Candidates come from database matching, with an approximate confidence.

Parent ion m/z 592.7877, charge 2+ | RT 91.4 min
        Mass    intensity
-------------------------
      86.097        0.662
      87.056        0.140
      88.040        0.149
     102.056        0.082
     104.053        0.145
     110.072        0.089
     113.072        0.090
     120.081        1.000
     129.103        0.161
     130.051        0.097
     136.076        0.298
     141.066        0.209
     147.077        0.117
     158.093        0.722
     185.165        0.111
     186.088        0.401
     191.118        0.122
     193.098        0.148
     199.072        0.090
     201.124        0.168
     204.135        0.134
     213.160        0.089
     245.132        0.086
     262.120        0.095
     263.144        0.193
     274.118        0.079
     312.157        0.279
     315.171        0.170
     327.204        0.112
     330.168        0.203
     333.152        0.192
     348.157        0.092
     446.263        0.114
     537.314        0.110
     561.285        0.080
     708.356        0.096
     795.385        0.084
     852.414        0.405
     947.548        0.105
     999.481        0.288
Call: NAFGSFDLEGK (confidence 99%)
Theoretical neutral mass: 1183.5510 Da
Precursor error: +8.3 ppm
Share of listed intensity explained: 61%
Bond coverage: 7 of 10
Protein match: EF-hand domain-containing protein (NEMVEDRAFT_v1g184228, A7S0P5)
Location: 81-91
Species: Nematostella vectensis
Neutral mass: 1183.561 Da
Assigned peaks:
- 120.081: imm(F)
- 158.093: a2
- 86.097: imm(L/I)
- 852.414: y8
- 186.088: b2
- 999.481: y9
- 333.152: b3
- 315.171: y3-H2O
- 129.103: y1-H2O
- 88.040: imm(D)
- 87.056: a1
- 204.135: y2
- 446.263: y4
- 708.356: y6
- 795.385: y7
- 102.056: imm(E)
- 561.285: y5

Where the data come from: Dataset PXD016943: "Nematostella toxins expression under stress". The sample was obtained from Nematostella vectensis. Conditions of this sample: material: whole polyps (3 females pooled); strain: North Carolina population; treatment: control (20 °C, normal conditions). The enzyme used for digestion was trypsin. Instrument = Q Exactive; fragmentation = HCD.